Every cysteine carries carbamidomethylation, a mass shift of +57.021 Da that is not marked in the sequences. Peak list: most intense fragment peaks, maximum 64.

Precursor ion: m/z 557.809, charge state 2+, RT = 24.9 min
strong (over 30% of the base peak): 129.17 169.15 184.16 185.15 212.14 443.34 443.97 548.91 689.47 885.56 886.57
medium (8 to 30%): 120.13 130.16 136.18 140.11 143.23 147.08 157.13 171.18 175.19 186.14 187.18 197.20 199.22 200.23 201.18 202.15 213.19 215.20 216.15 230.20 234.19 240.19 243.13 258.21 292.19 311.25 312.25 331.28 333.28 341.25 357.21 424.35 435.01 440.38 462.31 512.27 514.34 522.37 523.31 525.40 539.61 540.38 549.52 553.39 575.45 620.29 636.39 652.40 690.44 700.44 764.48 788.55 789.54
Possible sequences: {"QTPVNIEVSK": "99%"}
Mods: none; Formula: C48H83N13O17; Order not fixed by the main ion series: Q1-T2
Peak annotations: 129.17 (y1-H2O), 147.08 (y1), 202.15 (a2), 212.14 (b2-H2O), 230.20 (b2), 234.19 (y2), 333.28 (y3), 443.34 (y8 2+), 462.31 (y4), 522.37 (b5-H2O), 523.31 (b5-NH3), 540.38 (b5), 548.91 (precursor-H2O 2+), 575.45 (y5), 636.39 (b6-NH3), 689.47 (y6), 690.44 (y6 iso1), 764.48 (b7-H2O), 788.55 (y7), 789.54 (y7 iso1), 885.56 (y8), 886.57 (y8 iso1)

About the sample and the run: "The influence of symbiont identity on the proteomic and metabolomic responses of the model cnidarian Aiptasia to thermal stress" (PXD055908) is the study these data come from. Material from Exaiptasia diaphana was analysed. Sample conditions: material: host tissue fraction (symbionts removed). Protease for the digest: trypsin. These are HCD spectra acquired on Orbitrap Fusion Lumos. Fragments were measured at unit resolution, so match them within 0.5 m/z.